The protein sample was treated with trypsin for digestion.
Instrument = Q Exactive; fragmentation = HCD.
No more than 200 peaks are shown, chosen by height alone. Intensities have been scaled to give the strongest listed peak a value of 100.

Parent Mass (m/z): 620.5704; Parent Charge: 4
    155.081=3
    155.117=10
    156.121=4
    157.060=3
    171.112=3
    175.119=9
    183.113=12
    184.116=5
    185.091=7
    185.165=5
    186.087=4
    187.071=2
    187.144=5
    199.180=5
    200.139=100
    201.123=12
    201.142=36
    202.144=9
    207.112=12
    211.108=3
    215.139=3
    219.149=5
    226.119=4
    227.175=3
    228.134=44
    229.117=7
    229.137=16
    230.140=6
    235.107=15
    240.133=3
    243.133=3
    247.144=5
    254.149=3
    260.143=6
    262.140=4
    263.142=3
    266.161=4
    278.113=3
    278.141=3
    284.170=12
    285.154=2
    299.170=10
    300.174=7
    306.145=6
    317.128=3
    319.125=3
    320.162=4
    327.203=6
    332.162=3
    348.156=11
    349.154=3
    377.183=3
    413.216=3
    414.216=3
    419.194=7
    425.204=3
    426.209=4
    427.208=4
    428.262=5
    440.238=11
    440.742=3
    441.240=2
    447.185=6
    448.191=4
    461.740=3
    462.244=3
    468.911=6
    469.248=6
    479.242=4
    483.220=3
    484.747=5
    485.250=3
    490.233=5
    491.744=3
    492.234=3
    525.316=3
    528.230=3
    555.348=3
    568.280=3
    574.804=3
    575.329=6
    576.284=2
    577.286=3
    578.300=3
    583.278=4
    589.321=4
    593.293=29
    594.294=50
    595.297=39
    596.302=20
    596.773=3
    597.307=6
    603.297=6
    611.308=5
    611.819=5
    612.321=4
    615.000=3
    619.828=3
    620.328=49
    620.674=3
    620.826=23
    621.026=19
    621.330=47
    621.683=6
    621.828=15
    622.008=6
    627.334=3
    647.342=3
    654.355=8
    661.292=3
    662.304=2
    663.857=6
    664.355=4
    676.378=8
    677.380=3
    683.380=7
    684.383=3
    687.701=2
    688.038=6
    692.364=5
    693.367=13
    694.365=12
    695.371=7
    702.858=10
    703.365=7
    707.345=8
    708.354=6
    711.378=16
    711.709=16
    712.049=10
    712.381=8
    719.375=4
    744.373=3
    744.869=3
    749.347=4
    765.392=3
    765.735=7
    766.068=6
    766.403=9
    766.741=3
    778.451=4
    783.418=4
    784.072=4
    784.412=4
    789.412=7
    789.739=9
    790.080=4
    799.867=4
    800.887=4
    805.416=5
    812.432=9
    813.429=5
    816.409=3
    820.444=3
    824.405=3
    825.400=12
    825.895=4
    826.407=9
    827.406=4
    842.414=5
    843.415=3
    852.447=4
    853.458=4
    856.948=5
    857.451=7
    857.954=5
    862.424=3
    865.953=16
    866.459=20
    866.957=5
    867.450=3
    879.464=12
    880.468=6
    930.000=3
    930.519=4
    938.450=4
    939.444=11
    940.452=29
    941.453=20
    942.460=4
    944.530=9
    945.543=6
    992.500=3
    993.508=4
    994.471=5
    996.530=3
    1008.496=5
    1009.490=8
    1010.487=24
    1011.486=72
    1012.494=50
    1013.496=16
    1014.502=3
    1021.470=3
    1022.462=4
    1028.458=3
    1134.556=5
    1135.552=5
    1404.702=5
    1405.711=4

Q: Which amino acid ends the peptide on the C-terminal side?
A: It is lysine (K).

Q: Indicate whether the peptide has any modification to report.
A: Yes, this peptide has acetylation on the N-terminus.

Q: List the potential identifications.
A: (ac)-AAYAAMKPTKPGLEEPQEQIHK, 0.99

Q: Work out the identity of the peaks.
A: 866.459: y15 2+ isotope; 711.709: y19 3+ isotope; 865.953: y15 2+; 711.378: y19 3+; 879.464: y7; 284.170: y2; 348.156: b3; 440.238: y7 2+; 712.049: y19 3+ 2nd isotope; 702.858: y12 2+; 789.739: y21 3+ isotope; 766.403: y20 3+ 2nd isotope; 712.381: y19 3+ 3rd isotope; 654.355: y5; 789.412: y21 3+; 419.194: b4; 185.091: b2; 857.451: y15-NH3 2+; 703.365: y12 2+ isotope; 765.735: y20 3+; 766.068: y20 3+ isotope; 880.468: y7 isotope; 469.248: y12 3+ isotope; 688.038: y18 3+ isotope; 468.911: y12 3+; 490.233: b5; 866.957: y15 2+ 2nd isotope; 856.948: y15-H2O 2+; 1404.702: y12; 1008.496: y8; 857.954: y15-NH3 2+ isotope; 1405.711: y12 isotope; 790.080: y21 3+ 2nd isotope; 266.161: y2-H2O; 320.162: a3; 862.424: y7-NH3; 930.000: y16 2+; 766.741: y20 3+ 3rd isotope; 765.392: y6-NH3; 578.300: b11-NH3 2+; 525.316: y4; 440.742: y7 2+ isotope; 441.240: y7 2+ 2nd isotope; 687.701: y18 3+

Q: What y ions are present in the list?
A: y2, y4, y5, y7, y8, y12, y15, y16, y18, y19, y20 and y21.

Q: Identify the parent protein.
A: 40S ribosomal protein S20-2-like (LOC104222031, A0A1U7WA25, Nicotiana sylvestris), residues 2 to 23.

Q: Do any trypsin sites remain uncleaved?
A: There are none.